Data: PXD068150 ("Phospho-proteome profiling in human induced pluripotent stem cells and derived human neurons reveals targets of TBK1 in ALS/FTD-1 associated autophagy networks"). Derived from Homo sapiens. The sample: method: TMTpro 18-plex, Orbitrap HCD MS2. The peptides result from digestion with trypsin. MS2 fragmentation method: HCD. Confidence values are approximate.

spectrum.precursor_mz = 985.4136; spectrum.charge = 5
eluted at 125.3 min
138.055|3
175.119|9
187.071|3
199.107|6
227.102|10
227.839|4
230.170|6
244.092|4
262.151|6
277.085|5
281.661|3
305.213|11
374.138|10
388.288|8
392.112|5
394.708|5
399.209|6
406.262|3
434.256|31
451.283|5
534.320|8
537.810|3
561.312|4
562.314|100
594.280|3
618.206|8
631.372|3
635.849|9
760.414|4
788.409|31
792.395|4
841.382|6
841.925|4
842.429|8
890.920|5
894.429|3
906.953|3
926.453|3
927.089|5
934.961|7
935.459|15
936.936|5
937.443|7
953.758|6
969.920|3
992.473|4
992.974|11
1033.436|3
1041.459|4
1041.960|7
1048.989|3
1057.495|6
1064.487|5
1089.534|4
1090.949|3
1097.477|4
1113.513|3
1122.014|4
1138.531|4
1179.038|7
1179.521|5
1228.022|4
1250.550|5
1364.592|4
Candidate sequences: unidentified
Measured neutral mass: 4922.032 Da